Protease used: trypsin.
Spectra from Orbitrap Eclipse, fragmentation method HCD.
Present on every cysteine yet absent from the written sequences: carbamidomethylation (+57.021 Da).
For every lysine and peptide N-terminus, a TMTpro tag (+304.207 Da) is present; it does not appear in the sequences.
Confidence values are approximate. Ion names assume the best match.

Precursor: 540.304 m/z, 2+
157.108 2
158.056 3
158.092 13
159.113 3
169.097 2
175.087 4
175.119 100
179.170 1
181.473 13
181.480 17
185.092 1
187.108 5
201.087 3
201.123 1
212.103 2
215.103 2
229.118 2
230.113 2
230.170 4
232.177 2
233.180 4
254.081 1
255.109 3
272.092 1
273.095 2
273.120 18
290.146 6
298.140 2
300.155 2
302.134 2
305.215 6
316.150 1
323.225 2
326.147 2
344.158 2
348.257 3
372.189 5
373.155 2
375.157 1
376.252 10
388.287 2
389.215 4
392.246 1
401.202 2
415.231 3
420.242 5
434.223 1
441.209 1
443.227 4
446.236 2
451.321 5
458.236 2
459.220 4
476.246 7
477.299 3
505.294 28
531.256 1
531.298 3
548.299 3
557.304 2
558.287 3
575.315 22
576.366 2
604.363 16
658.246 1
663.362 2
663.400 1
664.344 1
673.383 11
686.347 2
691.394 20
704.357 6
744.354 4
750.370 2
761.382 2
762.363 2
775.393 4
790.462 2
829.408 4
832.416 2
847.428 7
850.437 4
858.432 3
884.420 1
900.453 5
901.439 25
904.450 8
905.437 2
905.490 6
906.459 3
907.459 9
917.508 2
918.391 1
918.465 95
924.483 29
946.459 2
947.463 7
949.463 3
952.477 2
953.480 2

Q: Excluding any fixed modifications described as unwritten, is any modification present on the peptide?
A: None to report.

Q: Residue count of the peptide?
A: Number of residues: 7.

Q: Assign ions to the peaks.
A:
175.119	y1 +R
290.146	y2 +D
389.215	y3 +V
476.246	y4 +S
575.315	y5 +V
704.357	y6 +E
376.252	b1 +A
505.294	b2 +E
604.363	b3 +V
691.394	b4 +S
790.462	b5 +V
905.490	b6 +D
157.108	y1-H2O
158.092	y1-NH3
273.120	y2-NH3
372.189	y3-NH3
458.236	y4-H2O
459.220	y4-NH3
230.113	y4-NH3++
557.304	y5-H2O
558.287	y5-NH3
686.347	y6-H2O
673.383	b4-H2O
348.257	a1
477.299	a2
576.366	a3
663.400	a4
531.298	precursor-H2O++
159.113	internal VS-CO
169.097	internal VS-H2O
187.108	internal VS
201.123	internal EV-CO
215.103	internal VD
229.118	internal EV
298.140	internal EVS-H2O
302.134	internal SVD
316.150	internal EVS
401.202	internal VSVD
305.215	whole tag

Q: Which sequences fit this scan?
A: AEVSVDR
Est. probability: 0.99

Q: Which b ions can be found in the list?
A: b1, b2, b3, b4, b5 and b6.

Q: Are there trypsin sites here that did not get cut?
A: Missed sites: 0.

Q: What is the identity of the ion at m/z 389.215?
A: m/z 389.215 corresponds to y3, i.e. the last 3 residues (VDR), charge 1+.